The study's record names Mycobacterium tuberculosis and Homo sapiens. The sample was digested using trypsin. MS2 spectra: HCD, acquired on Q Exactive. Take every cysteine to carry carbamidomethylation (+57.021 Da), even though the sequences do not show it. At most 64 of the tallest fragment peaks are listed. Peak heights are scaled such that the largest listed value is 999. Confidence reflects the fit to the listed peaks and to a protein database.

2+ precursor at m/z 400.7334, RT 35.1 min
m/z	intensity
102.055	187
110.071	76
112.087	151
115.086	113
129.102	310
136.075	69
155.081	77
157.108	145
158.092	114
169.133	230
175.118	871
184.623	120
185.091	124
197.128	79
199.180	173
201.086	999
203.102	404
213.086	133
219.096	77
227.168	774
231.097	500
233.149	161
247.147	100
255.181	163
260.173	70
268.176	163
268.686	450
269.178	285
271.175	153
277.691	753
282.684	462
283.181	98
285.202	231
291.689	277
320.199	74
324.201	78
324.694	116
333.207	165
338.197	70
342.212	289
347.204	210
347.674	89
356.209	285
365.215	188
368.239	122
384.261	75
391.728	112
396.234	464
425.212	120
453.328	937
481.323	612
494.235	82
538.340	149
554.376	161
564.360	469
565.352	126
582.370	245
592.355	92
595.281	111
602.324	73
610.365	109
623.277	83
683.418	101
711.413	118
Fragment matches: [(219.096, "y2+"), (285.202, "b2+"), (481.323, "b4+"), (582.370, "b5+"), (291.689, "b5++"), (711.413, "b6+"), (356.209, "b6++"), (201.086, "y2-H2O+"), (268.176, "b2-NH3+"), (564.360, "b5-H2O+"), (282.684, "b5-H2O++"), (347.204, "b6-H2O++"), (453.328, "a4+"), (554.376, "a5+"), (683.418, "a6+"), (391.728, "parent-H2O++"), (102.055, "imm(E)"), (112.087, "imm(R-NH3)")]
Peptide: RKPVTEA
ID confidence: highly likely
Alternatives: -
PTMs: none
Molecular formula: C34H61N11O11
Mass error: -3.7 ppm
Share of listed intensity explained: 39%
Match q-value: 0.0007
From protein: Lactotransferrin (LTF, P02788)
Protein's organism: Homo sapiens
Observed mass: 799.452 Da